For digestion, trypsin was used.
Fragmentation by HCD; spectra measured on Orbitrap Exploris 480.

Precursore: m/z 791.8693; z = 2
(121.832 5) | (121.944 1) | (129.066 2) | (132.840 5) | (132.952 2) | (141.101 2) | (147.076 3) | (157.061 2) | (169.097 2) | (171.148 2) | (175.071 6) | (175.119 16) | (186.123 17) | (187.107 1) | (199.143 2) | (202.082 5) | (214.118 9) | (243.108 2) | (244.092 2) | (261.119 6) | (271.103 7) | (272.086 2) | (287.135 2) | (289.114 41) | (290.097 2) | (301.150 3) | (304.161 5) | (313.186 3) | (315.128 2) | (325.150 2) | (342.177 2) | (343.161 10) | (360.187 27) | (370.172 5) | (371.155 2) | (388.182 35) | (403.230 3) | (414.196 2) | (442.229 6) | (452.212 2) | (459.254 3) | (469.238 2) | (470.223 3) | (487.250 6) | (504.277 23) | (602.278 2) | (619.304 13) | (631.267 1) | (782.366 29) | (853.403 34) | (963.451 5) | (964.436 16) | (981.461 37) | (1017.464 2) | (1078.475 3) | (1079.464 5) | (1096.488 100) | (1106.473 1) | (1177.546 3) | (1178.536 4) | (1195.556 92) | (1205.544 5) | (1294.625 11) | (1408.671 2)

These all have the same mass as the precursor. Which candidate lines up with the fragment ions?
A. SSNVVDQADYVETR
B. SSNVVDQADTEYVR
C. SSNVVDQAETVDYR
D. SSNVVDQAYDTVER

D (SSNVVDQAYDTVER). Count of matched b and y ions: 16 for A, 14 for B, 13 for C and 19 for D.

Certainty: almost certain, 99%
Fragment ions:
1096.49  y9
1195.56  y10
289.11  b3
981.46  y8
388.18  b4
853.40  y7
782.37  y6
360.19  a4
504.28  y4
186.12  internal NV-CO
964.44  b9
175.12  y1
619.30  y5
1294.63  y11
343.16  internal VDQ
214.12  internal NV
271.10  b3-H2O
261.12  a3
442.23  internal VVDQ
487.25  b5
175.07  b2
304.16  y2
1079.46  b10
370.17  b4-H2O
202.08  internal SN
963.45  y8-H2O
1178.54  y10-NH3
301.15  internal SNV
1078.48  y9-H2O
1177.55  y10-H2O
313.19  internal NVV
403.23  y3
470.22  b5-NH3
147.08  a2
459.25  a5
371.16  b4-NH3
602.28  b6
157.06  b2-H2O
287.14  y2-NH3
272.09  b3-NH3
469.24  b5-H2O
1408.67  y12
315.13  internal DQA
244.09  internal DQ
414.20  internal VDQA
171.15  internal VV-CO
199.14  internal VV